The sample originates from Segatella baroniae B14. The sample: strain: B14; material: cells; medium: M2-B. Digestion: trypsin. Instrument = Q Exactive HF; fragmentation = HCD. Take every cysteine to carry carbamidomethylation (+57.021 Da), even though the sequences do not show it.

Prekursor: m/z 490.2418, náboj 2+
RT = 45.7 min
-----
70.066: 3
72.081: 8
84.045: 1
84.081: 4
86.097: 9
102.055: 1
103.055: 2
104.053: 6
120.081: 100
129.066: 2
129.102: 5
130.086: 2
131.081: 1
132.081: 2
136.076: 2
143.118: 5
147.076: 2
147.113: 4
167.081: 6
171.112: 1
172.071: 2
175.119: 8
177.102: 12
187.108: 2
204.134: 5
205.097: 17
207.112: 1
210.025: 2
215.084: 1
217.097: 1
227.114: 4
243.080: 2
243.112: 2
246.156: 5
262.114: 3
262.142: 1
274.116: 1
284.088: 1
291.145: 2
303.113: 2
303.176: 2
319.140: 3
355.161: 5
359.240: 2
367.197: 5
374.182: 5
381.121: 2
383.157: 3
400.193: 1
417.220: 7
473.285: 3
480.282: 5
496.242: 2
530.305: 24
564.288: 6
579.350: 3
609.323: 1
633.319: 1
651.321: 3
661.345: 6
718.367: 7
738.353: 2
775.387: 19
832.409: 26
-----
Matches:
1. FGGGMGNIAR [99%]
Modifications: none
Formula: C41H66N14O12S
Theoretical neutral mass: 978.4705 Da
Matched intensity: 65%
Bonds covered: 9 of 9
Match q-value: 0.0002
Protein: Fibronectin type III domain protein (PBR_2610, D8DYW5)
Order not fixed by the main ion series: none
Interpreted peaks: {"imm L/I": 86.097, "imm M": 104.053, "imm F": 120.081, "GN internal": 172.071, "y1": 175.119, "a2": 177.102, "b2": 205.097, "y2": 246.156, "a4": 291.145, "MGN internal": 303.113, "b4": 319.140, "y3": 359.240, "y4": 473.285, "y5": 530.305, "y6": 661.345, "y7": 718.367, "y8": 775.387, "y9": 832.409}